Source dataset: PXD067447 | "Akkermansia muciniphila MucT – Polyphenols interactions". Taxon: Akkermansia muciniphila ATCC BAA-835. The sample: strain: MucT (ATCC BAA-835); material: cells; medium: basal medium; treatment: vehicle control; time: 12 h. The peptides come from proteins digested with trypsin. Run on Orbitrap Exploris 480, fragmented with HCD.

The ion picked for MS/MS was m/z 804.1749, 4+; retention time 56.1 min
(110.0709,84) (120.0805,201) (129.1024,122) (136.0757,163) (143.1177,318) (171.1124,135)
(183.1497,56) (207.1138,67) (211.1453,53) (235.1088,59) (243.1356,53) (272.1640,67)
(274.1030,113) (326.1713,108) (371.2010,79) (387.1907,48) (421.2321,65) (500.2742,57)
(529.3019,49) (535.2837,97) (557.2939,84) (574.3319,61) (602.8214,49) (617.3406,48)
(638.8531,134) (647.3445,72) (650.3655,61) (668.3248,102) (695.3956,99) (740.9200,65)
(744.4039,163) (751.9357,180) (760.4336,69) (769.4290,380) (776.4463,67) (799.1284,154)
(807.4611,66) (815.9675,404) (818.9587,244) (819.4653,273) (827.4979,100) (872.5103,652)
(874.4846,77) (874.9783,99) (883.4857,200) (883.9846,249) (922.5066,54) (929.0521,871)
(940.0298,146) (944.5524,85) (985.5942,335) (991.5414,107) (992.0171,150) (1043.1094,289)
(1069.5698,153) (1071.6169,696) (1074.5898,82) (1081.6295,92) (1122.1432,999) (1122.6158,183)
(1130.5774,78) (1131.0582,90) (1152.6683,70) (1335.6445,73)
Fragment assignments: 371.2010 y3 +HSK; 647.3445 y5 +YL; 760.4336 y6 +L; 944.5524 y8 +AL; 1081.6295 y9 +H; 1152.6683 y10 +A; 740.9200 y13^2 +SQL; 769.4290 y14^2 +G; 818.9587 y15^2 +V; 883.4857 y16^2 +E; 940.0298 y17^2 +L; 991.5414 y18^2 +C; 1130.5774 y20^2 +DY; 235.1088 b2 +FS; 744.4039 b7; 421.2321 b8^2 +P; 1069.5698 b10 +LD; 535.2837 b10^2; 1335.6445 b12 +YC; 668.3248 b12^2; 129.1024 y1-18; 874.4846 y16-18^2; 874.9783 y16-17^2; 207.1138 a2; 326.1713 int. PLD; 110.0709 H immonium; 120.0805 F immonium; 136.0757 Y immonium; 819.4653 y15^2 13C; 883.9846 y16^2 13C
Best candidate: FSGNKPLPLDYCLEVGSQLAHALLYLHSK
Conf.: 99%
Formula: C148H229N37O41S
Bonds covered: 17 of 28
Measured neutral mass: 3212.670 Da